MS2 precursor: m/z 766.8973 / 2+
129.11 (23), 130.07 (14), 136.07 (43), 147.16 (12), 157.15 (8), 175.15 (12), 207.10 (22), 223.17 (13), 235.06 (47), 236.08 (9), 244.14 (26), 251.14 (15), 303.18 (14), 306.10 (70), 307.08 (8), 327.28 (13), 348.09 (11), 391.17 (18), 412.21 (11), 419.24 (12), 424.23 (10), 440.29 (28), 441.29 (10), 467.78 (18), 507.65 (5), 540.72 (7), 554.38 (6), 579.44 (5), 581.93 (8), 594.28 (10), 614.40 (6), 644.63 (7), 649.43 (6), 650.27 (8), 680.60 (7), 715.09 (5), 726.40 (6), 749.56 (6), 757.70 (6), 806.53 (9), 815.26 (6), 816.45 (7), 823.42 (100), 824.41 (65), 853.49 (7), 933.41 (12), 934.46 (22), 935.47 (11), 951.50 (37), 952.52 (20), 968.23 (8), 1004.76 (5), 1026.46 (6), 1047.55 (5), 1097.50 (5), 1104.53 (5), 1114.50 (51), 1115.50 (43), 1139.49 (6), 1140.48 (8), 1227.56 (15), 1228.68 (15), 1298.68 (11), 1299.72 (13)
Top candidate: YAALYQPFFEKR (0.99)
Mods: none; Formula: C75H105N17O18; Calculated mass: 1531.7823 Da; Share of listed intensity explained: 60%; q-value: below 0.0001; Observed mass: 1531.780 Da; Residues whose order the peaks leave open: Y1-A2, F9-E10
Assigned peaks:
mz,ion
157.15,y1-H2O
175.15,y1
207.10,a2
235.06,b2
303.18,y2
306.10,b3
391.17,a4
412.21,y6++
419.24,b4
554.38,a5
579.44,y4
614.40,y9++
650.27,y10++
726.40,y5
823.42,y6
824.41,y6 isotope
933.41,y7-H2O
934.46,y7-NH3
935.47,y7-NH3 isotope
951.50,y7
952.52,y7 isotope
1097.50,y8-NH3
1114.50,y8
1115.50,y8 isotope
1227.56,y9
1298.68,y10

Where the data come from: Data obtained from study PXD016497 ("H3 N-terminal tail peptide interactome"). The sample comes from Xenopus laevis. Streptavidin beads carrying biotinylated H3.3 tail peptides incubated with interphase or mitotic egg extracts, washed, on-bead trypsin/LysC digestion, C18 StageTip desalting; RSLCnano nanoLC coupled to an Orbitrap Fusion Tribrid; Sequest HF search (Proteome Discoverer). Sample conditions: material: egg extract; extract: biotinylated H3.3 N-terminal tail peptide pull-down, streptavidin beads. Protease used: trypsin. Fragmentation mode: HCD. Fragment tolerance: 0.5 m/z.